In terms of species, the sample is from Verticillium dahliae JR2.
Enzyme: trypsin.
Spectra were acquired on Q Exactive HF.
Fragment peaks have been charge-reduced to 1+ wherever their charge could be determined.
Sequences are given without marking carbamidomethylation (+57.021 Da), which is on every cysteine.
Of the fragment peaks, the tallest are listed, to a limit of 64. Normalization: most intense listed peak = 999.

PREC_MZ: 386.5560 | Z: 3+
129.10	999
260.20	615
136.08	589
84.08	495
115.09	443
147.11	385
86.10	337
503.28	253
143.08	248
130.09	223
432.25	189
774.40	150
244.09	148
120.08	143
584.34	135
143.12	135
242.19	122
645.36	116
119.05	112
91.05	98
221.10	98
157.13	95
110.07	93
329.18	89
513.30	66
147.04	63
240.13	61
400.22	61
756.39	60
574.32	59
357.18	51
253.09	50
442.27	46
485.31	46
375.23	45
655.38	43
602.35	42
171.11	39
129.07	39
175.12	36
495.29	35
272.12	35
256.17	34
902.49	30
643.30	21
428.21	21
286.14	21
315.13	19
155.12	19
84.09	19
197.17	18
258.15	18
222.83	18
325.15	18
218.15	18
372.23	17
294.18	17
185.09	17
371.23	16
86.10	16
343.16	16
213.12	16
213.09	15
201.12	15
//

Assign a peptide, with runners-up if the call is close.
1. AAIKEAAAGDLK | 0.99

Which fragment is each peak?
147.11: y1; 260.20: y2; 375.23: y3; 432.25: y4; 503.28: y5; 574.32: y6; 645.36: y7; 774.40: y8; 902.49: y9; 143.08: b2; 256.17: b3; 513.30: b5; 584.34: b6; 655.38: b7; 129.10: y1-H2O; 130.09: y1-NH3; 242.19: y2-H2O; 756.39: y8-H2O; 495.29: b5-H2O; 115.09: a2; 485.31: a5; 129.07: internal AG; 240.13: internal KE-H2O; 244.09: internal AGD; 258.15: internal KE; 272.12: internal EAA; 286.14: internal GDL; 315.13: internal AAGD; 329.18: internal KEA; 343.16: internal EAAA; 357.18: internal AGDL; 371.23: internal IKE; 400.22: internal KEAA; 442.27: internal AIKE; 84.08: K-NH3 immonium; 86.10: L/I immonium

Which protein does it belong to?
Glyceraldehyde-3-phosphate dehydrogenase (BJF96_g223, A0A2J8EG89), residues 260 to 271.